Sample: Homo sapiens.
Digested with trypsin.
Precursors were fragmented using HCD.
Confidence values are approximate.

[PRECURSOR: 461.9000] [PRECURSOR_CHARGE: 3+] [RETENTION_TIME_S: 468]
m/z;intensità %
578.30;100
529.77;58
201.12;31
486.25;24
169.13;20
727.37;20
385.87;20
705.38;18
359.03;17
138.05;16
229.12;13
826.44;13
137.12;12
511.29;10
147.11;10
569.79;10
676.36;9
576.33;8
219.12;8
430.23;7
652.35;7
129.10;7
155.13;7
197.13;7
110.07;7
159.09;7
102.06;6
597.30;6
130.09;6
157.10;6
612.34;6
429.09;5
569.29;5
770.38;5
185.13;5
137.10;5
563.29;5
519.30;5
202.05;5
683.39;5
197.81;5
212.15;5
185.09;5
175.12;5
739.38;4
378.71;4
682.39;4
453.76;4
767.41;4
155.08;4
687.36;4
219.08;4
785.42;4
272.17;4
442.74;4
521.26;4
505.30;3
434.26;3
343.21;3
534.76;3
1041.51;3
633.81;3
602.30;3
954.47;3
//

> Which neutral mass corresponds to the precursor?
The m/z less the proton mass (1.00728), all multiplied by 3, is 1382.678 Da.

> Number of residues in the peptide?
Number of residues: 13.

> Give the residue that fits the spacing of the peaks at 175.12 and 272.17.
With a residue mass of 97.05, proline (P) matches the gap of 97.05.

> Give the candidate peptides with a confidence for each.
VEPSSQSPGRSPR (prob. 90%)

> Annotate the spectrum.
102.06  imm E
155.08  internal PG
157.10  internal PS-CO
175.12  y1
185.09  internal PS
201.12  a2
229.12  b2
272.17  y2
378.71  y7++
385.87  y11+++
442.74  y8++
486.25  y9++
521.26  y10-NH3++
529.77  y10++
569.29  y11-H2O++
569.79  y11-NH3++
578.30  y11++
633.81  y12-H2O++
652.35  y6-NH3
739.38  y7-NH3
954.47  y9-NH3
1041.51  y10-NH3